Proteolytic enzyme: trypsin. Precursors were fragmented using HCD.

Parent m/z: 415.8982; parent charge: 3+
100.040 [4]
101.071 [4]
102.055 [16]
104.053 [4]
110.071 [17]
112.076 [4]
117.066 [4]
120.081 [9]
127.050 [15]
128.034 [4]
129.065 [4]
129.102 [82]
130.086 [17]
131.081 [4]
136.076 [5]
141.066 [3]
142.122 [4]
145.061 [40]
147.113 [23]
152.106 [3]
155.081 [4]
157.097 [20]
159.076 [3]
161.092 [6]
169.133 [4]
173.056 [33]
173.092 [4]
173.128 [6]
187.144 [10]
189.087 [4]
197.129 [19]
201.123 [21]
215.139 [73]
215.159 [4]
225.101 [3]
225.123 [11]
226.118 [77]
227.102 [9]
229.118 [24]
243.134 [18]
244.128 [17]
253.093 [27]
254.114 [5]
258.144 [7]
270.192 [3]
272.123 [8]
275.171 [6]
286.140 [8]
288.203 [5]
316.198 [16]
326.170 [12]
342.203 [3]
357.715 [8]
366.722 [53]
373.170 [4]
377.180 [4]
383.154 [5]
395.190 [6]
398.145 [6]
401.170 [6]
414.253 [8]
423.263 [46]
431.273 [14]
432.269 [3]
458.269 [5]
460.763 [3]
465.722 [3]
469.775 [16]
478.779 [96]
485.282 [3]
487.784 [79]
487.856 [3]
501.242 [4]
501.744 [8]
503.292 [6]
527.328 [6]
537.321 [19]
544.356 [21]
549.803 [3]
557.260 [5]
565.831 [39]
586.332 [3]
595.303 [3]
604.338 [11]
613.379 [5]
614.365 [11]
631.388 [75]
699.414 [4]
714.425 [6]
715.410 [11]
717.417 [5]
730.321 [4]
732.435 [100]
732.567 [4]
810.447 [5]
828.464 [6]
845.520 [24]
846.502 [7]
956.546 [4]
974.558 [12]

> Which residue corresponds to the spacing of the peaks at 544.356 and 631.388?
The observed gap, 87.032, agrees with the residue mass of serine (S), 87.032.

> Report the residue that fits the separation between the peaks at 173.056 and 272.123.
The peaks are 99.067 apart, matching valine (V) with residue mass 99.068.

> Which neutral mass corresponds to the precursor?
1244.673 Da, calculated as (m/z − 1.00728) × 3.

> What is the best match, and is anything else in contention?
N[Deamidated]GVELTSLRQK
Probability correct: 99%

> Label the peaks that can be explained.
101.07: imm. Q, 102.06: imm. E, 129.10: y1-H2O, 130.09: y1-NH3, 145.06: a2, 147.11: y1, 157.10: int GV, 161.09: int TS-CO, 173.06: b2, 173.13: int SL-CO, 187.14: int LT-CO, 189.09: int TS, 197.13: int LT-H2O, 201.12: int SL, 215.14: int LT, 225.12: int EL-H2O, 229.12: int VE, 243.13: int EL, 244.13: a3, 254.11: b3-H2O, 258.14: y2-NH3, 270.19: int LR, 272.12: b3, 275.17: y2, 286.14: int GVE, 316.20: y5^2, 342.20: int VEL, 357.72: y6-H2O^2, 366.72: y6^2, 373.17: a4, 383.15: b4-H2O, 401.17: b4, 423.26: y7^2, 431.27: y3, 458.27: int TSLR, 478.78: y8-H2O^2, 485.28: int SLRQ, 487.78: y8^2, 527.33: y4-NH3, 537.32: y9^2, 544.36: y4, 565.83: y10^2, 613.38: y5-H2O, 614.37: y5-NH3, 631.39: y5, 714.43: y6-H2O, 715.41: y6-NH3, 732.44: y6, 845.52: y7, 956.55: y8-H2O, 974.56: y8

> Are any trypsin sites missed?
1 skipped, after R9.

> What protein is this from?
GRIP1-associated protein 1 (GRIPAP1, Q4V328), residues 34 to 44.